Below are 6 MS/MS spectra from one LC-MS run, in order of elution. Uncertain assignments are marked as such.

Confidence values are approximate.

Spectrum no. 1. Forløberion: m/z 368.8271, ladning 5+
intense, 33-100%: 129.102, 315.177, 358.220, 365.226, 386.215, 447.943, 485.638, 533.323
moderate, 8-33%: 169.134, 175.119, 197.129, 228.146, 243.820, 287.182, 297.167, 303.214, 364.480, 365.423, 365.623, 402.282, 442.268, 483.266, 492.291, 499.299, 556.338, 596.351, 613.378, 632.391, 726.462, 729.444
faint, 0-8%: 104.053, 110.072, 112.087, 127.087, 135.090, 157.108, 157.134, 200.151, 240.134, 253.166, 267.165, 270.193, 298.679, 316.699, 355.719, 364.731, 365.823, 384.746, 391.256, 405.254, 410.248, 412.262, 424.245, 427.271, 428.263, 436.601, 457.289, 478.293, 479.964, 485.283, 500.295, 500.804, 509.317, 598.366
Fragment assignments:
y11(3+) 447.943
b4 386.215
y6(2+) 365.226
y4 533.323
b3 315.177
a4 358.220
y12(3+) 485.638
y6 729.444
internal PV-CO 169.134
y1 175.119
y5 632.391
y3 402.282
b2 228.146
b3-H2O 297.167
internal PV 197.129
b11-NH3(2+) 596.351
y2 303.214
precursor-NH3(5+) 365.423
b9(2+) 492.291
y6(3+) 243.820
a3 287.182
b5 499.299
precursor-NH3(5+) M+1 365.623
b10(2+) 556.338
y10(3+) 410.248
internal LRSQ 485.283
a2 200.151
internal RSQK 500.295
y13(3+) 509.317
Imm-M 104.053
Imm-R-NH3 112.087
b12(3+) 436.601
precursor-NH3(5+) M+2 365.823
y5(2+) 316.699
y1-H2O 157.108
y4(2+) 267.165
b8(2+) 428.263
b7(2+) 384.746
internal LR 270.193
Best candidate: RASAILRSQKPVMVKR - high, 99%

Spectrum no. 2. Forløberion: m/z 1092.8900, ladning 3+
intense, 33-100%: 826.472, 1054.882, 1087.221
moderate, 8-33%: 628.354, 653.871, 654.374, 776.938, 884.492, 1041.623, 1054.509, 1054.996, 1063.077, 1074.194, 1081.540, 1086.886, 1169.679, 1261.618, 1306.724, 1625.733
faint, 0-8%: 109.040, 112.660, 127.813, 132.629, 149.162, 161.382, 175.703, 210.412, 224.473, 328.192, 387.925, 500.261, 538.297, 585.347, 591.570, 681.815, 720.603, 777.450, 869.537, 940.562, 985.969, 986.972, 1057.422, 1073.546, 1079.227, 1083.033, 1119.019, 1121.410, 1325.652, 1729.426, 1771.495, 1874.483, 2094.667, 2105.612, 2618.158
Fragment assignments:
precursor-NH3(3+) 1087.221
y14(2+) 826.472
b18(2+) 1054.509
y11(2+) M+1 654.374
precursor-H2O(3+) 1086.886
y9 1041.623
y11(2+) 653.871
y13(2+) 776.938
y18(2+) 1063.077
y5 628.354
b14 1625.733
y11 1306.724
y10 1169.679
y8 940.562
y7 869.537
b17(2+) 985.969
y4 500.261
y10(2+) 585.347
Best candidate: N(deam)GYGFINRNDTKEDVFVHQTAIKKNNPR - medium, 70%; else NGYGFINRN(deam)DTKEDVFVHQTAIKKNNPR - very low, 10%; else NGYGFIN(deam)RNDTKEDVFVHQTAIKKNNPR - very low, 10%

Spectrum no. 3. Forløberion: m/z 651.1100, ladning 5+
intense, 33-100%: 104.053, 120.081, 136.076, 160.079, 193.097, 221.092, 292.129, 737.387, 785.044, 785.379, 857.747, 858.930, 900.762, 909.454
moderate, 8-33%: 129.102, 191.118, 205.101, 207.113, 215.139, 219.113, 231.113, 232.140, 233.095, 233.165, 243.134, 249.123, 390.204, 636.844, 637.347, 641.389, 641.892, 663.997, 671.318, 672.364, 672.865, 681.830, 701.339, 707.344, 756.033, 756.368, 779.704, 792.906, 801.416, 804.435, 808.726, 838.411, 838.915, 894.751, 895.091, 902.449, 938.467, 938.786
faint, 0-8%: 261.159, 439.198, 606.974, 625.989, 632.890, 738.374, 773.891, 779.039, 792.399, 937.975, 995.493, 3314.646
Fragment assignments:
a2 193.097
y20(3+) M+1 785.379
Imm-F 120.081
b2 221.092
y22(3+) 857.747
y23(3+) 900.762
y20(3+) 785.044
b3 292.129
Imm-Y 136.076
y21(3+) 808.726
internal FI-CO 233.165
internal AF 219.113
y19(3+) M+1 756.368
internal IE-CO 215.139
internal AF-CO 191.118
internal IE 243.134
y14(2+) M+1 838.915
y14(2+) 838.411
y19(3+) 756.033
y11(2+) 681.830
y17(3+) 663.997
y2 232.140
internal FIE 390.204
b4 439.198
internal FI 261.159
y17(2+) 995.493
y16(2+) 937.975
y12(2+) 738.374
y13(2+) 773.891
Best candidate: GYAFIEFASFEDAKEALNSC(cam)NKREIEGR - fairly high, 90%

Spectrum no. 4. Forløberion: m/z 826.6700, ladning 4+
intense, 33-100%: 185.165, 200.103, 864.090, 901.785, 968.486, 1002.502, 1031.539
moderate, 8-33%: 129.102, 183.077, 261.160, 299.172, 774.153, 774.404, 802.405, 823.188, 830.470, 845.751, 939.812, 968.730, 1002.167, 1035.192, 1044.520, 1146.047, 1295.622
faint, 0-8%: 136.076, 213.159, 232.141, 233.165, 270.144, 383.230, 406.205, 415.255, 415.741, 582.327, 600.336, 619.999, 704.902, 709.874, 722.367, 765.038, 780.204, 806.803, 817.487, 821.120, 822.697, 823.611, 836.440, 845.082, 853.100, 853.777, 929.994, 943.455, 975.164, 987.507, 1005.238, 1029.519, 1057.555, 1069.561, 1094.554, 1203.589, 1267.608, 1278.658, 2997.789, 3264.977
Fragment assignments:
b2 200.103
y27(3+) M+1 1002.502
y23(3+) 864.090
y24(3+) 901.785
y26(3+) 968.486
b2-NH3 183.077
y28(3+) 1035.192
b3 299.172
y27(3+) 1002.167
y20(2+) 1146.047
y23(2+) 1295.622
y2 232.141
internal TSLL 415.255
y22(3+) 845.082
b6-H2O 582.327
b6 600.336
Best candidate: AQVTSLLGELQESQSRLEAATKEC(cam)QALEGR via the M+1 peak - fairly high, 85%

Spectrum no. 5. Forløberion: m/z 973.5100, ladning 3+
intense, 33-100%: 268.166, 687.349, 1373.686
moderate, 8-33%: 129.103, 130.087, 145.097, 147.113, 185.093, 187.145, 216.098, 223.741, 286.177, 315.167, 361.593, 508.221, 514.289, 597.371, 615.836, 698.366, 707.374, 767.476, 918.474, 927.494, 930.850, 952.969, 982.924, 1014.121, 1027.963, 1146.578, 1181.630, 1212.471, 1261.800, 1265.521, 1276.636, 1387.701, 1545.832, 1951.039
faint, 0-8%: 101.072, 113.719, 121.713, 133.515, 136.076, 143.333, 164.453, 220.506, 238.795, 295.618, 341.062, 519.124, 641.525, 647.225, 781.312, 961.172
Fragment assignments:
y12(2+) 687.349
y12 1373.686
b3-H2O 268.166
y1-H2O 129.103
y20(2+) 1146.578
y1 147.113
b5 514.289
y7 767.476
y11 1276.636
b11(2+) 615.836
b3 286.177
internal PS 185.093
b14 1545.832
y1-NH3 130.087
y5 597.371
y8 927.494
a2 145.097
Best candidate: ATILDLSC(cam)N(deam)KLTTLPSDFC(cam)GLTHLVK - medium, 80%; else ATILDLSC(cam)NKLTTLPSDFC(cam)GLTHLVK via the M+1 peak - very low, 10%

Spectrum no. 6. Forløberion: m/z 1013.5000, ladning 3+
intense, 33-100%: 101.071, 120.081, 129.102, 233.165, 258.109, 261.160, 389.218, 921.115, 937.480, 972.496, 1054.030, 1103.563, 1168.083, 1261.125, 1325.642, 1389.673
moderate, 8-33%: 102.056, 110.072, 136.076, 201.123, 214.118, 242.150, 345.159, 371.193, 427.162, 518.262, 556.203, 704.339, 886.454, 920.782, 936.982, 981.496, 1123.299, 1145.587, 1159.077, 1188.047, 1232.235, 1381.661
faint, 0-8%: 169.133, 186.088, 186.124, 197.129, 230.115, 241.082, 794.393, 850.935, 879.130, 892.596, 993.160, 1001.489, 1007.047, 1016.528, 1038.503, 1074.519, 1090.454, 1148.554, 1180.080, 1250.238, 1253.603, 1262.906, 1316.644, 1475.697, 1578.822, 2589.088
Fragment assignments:
y19(2+) 1054.030
y21(2+) 1168.083
y22(2+) 1261.125
y20(2+) 1103.563
Imm-F 120.081
a2 233.165
y1-H2O 129.102
Imm-Q 101.071
internal QE 258.109
y18(2+) 972.496
b3 389.218
y24(2+) 1389.673
y23(2+) 1325.642
b2 261.160
y17(2+) M+1 937.480
b4 518.262
y16(2+) 886.454
Imm-Y 136.076
y17(2+) 936.982
internal LQE 371.193
y21-H2O(2+) 1159.077
internal LQ 242.150
b5 704.339
Imm-E 102.056
y2-H2O 186.124
y14(2+) 794.393
internal AN 186.088
y15(2+) 850.935
internal QE-CO 230.115
y23-H2O(2+) 1316.644
Best candidate: FLQEWEVYATALLQQANENRQNSTGK - fairly high, 90%

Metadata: The origin of the sample is Homo sapiens. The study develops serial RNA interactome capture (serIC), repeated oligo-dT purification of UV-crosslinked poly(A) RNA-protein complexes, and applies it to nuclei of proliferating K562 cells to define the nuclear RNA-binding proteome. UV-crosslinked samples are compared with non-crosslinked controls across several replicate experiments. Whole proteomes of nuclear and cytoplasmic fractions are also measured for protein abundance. Sample details: strain: K562; material: cytoplasmic fraction; extract: total protein; method: nanoLC-MS/MS Q Exactive Plus, data-dependent; fraction: unfractionated. Enzymatic digestion was performed using trypsin. MS/MS fragmentation: HCD.